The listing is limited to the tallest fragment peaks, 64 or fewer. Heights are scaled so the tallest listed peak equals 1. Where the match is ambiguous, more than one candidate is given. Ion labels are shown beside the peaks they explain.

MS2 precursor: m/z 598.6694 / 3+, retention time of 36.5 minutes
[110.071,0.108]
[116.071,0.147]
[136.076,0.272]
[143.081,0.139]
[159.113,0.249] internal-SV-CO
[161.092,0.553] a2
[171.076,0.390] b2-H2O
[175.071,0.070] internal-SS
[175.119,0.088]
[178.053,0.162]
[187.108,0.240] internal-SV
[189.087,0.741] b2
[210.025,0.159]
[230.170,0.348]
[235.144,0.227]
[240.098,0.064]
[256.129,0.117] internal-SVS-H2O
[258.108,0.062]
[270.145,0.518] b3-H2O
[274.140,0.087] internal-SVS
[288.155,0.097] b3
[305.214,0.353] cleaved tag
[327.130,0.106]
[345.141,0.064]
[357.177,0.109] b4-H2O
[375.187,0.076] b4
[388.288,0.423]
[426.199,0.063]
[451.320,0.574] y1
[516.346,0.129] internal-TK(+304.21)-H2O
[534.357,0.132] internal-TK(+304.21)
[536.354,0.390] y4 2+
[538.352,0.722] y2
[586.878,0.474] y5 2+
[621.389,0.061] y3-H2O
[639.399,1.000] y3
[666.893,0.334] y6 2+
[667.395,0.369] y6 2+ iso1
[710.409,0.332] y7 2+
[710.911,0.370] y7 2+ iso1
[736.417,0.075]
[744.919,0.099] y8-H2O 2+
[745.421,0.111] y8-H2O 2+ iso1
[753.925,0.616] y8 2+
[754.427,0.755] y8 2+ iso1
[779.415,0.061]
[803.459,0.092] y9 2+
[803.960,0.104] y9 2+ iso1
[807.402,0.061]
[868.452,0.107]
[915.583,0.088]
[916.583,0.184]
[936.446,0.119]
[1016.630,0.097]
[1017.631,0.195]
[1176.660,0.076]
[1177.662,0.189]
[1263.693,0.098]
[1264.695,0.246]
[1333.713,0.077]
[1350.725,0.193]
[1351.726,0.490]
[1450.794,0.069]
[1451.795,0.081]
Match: TSVSSC(+57.02)TK(+304.21)TSK(+304.21)
Match probability: 0.99
Calculated monoisotopic mass: 1792.9850 Da
Cleavages seen: 9 of 10
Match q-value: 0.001
Protein: 2-oxoglutarate dehydrogenase-like, mitochondrial (Ogdhl, E9Q7L0)
Protein positions: 99-109
Protein's organism: Mus musculus
Neutral mass: 1792.986 Da
Residues the ladder does not order: T1-S2

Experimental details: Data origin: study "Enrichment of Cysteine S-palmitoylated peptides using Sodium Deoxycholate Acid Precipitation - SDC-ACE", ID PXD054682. The study's record names Acyrthosiphon pisum and Mus musculus. Sample details: material: tissue membrane protein fraction (pooled TMT mix of six tissues); tmt channels: kidney, heart, brain, liver, brown adipose tissue, white adipose tissue (2 replicates each), tissue mixture; extract: SDC-ACE enriched de-palmitoylated peptides; method: TMTpro labelling, high pH RP fractionation, Orbitrap Exploris 480, HCD; fraction: high pH fraction 04. Protein cleavage by trypsin. Method used for fragmentation: HCD.